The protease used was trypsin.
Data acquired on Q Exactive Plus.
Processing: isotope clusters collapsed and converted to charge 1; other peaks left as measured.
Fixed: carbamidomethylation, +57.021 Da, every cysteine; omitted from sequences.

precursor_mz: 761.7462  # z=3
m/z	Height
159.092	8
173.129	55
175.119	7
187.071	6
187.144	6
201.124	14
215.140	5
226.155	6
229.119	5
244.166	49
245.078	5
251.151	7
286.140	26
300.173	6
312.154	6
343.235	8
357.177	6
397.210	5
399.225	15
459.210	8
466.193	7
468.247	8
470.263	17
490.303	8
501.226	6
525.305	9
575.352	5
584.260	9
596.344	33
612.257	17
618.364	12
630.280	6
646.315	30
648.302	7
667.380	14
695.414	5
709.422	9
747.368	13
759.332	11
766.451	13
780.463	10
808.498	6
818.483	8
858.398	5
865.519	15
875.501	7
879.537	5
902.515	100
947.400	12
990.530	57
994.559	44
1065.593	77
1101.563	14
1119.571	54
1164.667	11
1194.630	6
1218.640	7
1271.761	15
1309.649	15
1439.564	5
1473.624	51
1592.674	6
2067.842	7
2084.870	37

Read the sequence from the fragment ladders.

From precursor m/z 761.7462 and charge 3+, the neutral mass comes to 2282.217 Da.

y ladder, starting at 19.018 for water plus a proton, read from the C-terminus:
y2 244.166: +225.148 = a mass that would fit K + P
y3 343.235: +99.069 = V
y4 490.303: +147.068 = F
y5 618.364: +128.061 = Q
y7 818.483: +200.119 = a mass that would fit L/I + S, or T + V
y8 875.501: +57.018 = G
y9 990.530: +115.029 = tentatively D
y10 1119.571: +129.041 = E
y11 1218.640: +99.069 = V
From: last y ion; to: whole peptide (MH+); difference: 1064.58 = residues left unassigned

b ladder (N-terminus first), start = proton (1.007):
b ion 187.071: +186.064 = a mass that would fit W, or A + D, or E + G
b ion 286.140: +99.069 = V
b ion 399.225: +113.085 = L/I
b ion 470.263: +71.038 = A
b ion 695.414: +225.151 = a mass that would fit K + P
b ion 766.451: +71.037 = A
b ion 865.519: +99.068 = V
b ion 994.559: +129.040 = E
b ion 1065.593: +71.034 = A
b ion 1164.667: +99.074 = V

Putting the steps together: <gap 186.064>VLA<gap 225.151>AVEAVE<gap 115.029>G<gap 200.119>QFV<gap 225.148>. This is not a full sequence. Read L as L or I.

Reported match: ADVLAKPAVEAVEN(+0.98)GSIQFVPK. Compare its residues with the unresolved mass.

The gap of 186.064 is AD, calculated 186.064.
The gap of 225.151 is KP, calculated 225.148.
The gap of 115.029 is N(+0.98), calculated 115.027.
The gap of 200.119 is SI, calculated 200.116.
The gap of 225.148 is PK, calculated 225.148.
Calculated mass 2282.216 Da; observed 2282.217 Da.

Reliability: firm
Peak labels: 173.13: SI-CO internal; 187.07: b2+; 201.12: SI internal; 226.16: y2-H2O+; 229.12: VE internal; 244.17: y2+; 245.08: EN(+0.98) internal; 286.14: b3+; 343.24: y3+; 397.21: PAVE internal; 399.23: b4+; 468.25: PAVEA internal; 470.26: b5+; 490.30: y4+; 618.36: y5+; 695.41: b7+; 766.45: b8+; 818.48: y7+; 865.52: b9+; 875.50: y8+; 990.53: y9+; 994.56: b10+; 1065.59: b11+; 1101.56: y10-H2O+; 1119.57: y10+; 1164.67: b12+; 1218.64: y11+